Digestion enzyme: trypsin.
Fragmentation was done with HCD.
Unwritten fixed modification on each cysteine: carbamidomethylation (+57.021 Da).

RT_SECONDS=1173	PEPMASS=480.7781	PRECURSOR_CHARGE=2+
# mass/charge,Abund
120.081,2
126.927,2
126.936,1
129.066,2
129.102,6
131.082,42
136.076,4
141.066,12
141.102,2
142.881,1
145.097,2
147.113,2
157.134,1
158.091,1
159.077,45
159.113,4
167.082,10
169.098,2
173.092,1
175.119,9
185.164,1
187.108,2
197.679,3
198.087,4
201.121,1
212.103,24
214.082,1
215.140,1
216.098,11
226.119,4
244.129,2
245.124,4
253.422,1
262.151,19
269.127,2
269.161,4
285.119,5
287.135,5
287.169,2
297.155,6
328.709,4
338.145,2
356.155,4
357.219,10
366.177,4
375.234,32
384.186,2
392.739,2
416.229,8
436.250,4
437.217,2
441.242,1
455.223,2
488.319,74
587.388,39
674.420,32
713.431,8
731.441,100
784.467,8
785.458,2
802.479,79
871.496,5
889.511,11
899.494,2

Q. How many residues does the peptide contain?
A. 10 amino acid residues.

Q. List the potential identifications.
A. ASAGSVLISR, probability 99%

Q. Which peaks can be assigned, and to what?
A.
internal AG	129.066
a2	131.082
b2-H2O	141.066
y1-NH3	158.091
b2	159.077
internal SV-CO	159.113
internal SV-H2O	169.098
y1	175.119
internal SV	187.108
internal SAG-H2O	198.087
internal IS	201.121
b3-H2O	212.103
internal SAG	216.098
internal GSV-H2O	226.119
internal GSV	244.129
y2-NH3	245.124
y2	262.151
b4-H2O	269.127
b4	287.135
y6-H2O(2+)	328.709
b5-H2O	356.155
y3	375.234
y8-H2O(2+)	392.739
y9-H2O(2+)	436.250
b6-H2O	455.223
y4	488.319
y5	587.388
y6	674.420
y7-H2O	713.431
y7	731.441
y8-H2O	784.467
y8-NH3	785.458
y8	802.479
y9-H2O	871.496
y9	889.511